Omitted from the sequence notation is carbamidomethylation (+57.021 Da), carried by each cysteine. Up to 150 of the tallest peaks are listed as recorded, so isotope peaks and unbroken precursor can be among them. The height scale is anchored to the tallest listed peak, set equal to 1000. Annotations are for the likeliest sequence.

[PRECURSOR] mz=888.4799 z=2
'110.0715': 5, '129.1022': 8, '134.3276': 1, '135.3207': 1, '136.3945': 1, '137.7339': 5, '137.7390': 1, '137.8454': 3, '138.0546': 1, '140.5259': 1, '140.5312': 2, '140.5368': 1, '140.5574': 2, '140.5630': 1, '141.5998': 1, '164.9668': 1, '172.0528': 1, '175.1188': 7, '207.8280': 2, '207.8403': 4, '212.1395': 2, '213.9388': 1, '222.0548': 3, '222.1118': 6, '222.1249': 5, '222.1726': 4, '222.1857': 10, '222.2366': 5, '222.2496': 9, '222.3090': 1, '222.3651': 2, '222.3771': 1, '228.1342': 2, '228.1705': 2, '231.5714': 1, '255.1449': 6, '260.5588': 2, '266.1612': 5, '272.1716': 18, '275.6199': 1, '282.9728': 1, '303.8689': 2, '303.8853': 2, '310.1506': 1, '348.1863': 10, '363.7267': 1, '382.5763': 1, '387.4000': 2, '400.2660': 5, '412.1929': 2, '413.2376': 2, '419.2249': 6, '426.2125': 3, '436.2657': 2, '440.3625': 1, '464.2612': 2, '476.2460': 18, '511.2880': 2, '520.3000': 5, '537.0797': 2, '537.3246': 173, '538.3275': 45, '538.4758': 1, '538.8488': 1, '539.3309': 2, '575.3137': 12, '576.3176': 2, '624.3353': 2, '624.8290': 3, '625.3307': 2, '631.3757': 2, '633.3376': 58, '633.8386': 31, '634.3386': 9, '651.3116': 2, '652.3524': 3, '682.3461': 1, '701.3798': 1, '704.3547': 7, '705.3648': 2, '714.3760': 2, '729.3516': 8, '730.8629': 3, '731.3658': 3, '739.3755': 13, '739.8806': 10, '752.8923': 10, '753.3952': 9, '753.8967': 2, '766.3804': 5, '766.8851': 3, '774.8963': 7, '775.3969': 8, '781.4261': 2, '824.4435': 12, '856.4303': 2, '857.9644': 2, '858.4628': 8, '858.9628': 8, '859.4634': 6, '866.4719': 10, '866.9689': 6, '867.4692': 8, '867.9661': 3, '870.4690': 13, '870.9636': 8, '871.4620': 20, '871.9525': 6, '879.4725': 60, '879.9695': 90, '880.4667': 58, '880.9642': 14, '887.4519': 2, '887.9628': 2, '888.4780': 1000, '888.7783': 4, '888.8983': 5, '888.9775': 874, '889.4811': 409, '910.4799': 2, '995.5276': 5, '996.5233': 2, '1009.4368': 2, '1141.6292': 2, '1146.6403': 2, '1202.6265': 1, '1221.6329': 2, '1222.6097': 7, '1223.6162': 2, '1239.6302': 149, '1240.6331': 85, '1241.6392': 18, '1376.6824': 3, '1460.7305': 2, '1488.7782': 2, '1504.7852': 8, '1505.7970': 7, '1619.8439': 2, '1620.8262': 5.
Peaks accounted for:
y1 +R 175.1188
y2 +P 272.1716
y3 +K 400.2660
y4 +H 537.3246
y5 +D 652.3524
y8 +ETL 995.5276
y10++ +NR 633.3376
y12++ +PD 739.3755
y13++ +A 774.8963
b2 +VK 228.1705
b5 +APD 511.2880
b7 +NR 781.4261
b8 +E 910.4799
b11 +TLD 1239.6302
b12 +H 1376.6824
b13 +K 1504.7852
b13++ 752.8923
y2-NH3 255.1449
y4-NH3 520.3000
y10-H2O++ 624.3353
y10-NH3++ 624.8290
y12-NH3 1460.7305
y12-NH3++ 730.8629
y13-NH3++ 766.3804
b11-NH3 1222.6097
precursor-H2O++ 879.4725
precursor-NH3++ 879.9695
precursor++ 888.4780
internal HK 266.1612
immonium H 110.0715
y4 isotope 538.3275
y4 2nd isotope 539.3309
y10-NH3++ isotope 625.3307
y10++ isotope 633.8386
y10++ 2nd isotope 634.3386
y12-NH3++ isotope 731.3658
y12++ isotope 739.8806
b13++ isotope 753.3952
b13++ 2nd isotope 753.8967
y13-NH3++ isotope 766.8851
y13++ isotope 775.3969
precursor-NH3++ isotope 880.4667
precursor-NH3++ 2nd isotope 880.9642
precursor++ isotope 888.9775
precursor++ 2nd isotope 889.4811
y8 isotope 996.5233
b11-NH3 isotope 1223.6162
b11 isotope 1240.6331
b11 2nd isotope 1241.6392
b13 isotope 1505.7970
Suggested sequence: VKAPDNRETLDHKPR
Est. probability: 0.98
Mods: none | Formula: C75H126N26O24 | Precursor error: +0.8 ppm | Share of listed intensity explained: 91% | Bonds covered: 10 of 14 | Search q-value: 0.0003 | Protein match: Dolichyl-diphosphooligosaccharide--protein glycosyltransferase subunit STT3B (STT3B, Q8TCJ2) | Position in protein: 772-786 | Species: Homo sapiens | Precursor neutral mass: 1774.945 Da | Residues the ladder does not order: V1-K2, P4-D5, N6-R7, T9-L10

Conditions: Sample origin: Homo sapiens. The peptides come from proteins digested with trypsin. Fragment spectra were generated by HCD and measured on Q Exactive.